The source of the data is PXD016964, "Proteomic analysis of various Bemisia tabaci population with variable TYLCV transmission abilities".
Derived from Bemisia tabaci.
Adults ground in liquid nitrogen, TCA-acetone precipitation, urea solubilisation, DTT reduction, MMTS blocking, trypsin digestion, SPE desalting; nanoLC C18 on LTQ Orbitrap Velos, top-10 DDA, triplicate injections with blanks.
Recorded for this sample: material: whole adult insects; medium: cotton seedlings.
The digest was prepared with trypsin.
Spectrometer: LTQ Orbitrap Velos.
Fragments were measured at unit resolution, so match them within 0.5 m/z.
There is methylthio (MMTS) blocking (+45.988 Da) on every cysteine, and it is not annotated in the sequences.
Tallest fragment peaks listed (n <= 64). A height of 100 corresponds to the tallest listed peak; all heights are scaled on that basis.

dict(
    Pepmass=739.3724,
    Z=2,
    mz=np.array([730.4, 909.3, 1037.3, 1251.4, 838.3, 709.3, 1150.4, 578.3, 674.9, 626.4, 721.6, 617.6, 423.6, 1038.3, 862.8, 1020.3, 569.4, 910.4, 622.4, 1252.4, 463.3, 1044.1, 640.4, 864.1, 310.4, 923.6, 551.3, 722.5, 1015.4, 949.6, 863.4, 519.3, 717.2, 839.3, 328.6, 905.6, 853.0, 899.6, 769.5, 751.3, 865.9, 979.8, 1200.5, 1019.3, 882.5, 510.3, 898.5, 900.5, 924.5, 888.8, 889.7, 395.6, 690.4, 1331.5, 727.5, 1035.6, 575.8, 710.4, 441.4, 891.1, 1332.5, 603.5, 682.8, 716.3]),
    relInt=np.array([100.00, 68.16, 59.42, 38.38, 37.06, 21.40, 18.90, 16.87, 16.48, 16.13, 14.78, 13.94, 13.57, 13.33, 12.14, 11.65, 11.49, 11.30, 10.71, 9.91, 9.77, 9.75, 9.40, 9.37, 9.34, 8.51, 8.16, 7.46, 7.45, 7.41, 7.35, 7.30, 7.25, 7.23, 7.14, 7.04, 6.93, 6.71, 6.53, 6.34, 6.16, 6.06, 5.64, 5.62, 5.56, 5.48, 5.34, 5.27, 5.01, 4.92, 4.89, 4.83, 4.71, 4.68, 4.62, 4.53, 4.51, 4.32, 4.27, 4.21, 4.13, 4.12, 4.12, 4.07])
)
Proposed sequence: ILTIQAEMDNAMK - 0.99
Modifications: none
Precursor error: -0.9 ppm
Explained intensity: 70%
Taxon: Bemisia tabaci
Neutral mass: 1476.730 Da
Fragment assignments: p-18(2+) at 730.4 | y(8) at 909.3 | y(9) at 1037.3 | y(11) at 1251.4 | y(7) at 838.3 | y(6) at 709.3 | y(10) at 1150.4 | y(5) at 578.3 | y(11)(2+) at 626.4 | y(9) iso1 at 1038.3 | y(9)-17 at 1020.3 | b(5) at 569.4 | y(8) iso1 at 910.4 | b(6)-18 at 622.4 | y(11) iso1 at 1252.4 | y(4) at 463.3 | b(6) at 640.4 | b(5)-18 at 551.3 | b(9) at 1015.4 | y(9)(2+) at 519.3 | y(7) iso1 at 839.3 | b(7) at 769.5 | b(7)-18 at 751.3 | b(11) at 1200.5 | y(9)-18 at 1019.3 | b(8)-18 at 882.5 | b(12) at 1331.5 | y(10)(2+) at 575.8 | y(6) iso1 at 710.4 | b(4) at 441.4 | b(12) iso1 at 1332.5 | y(12)(2+) at 682.8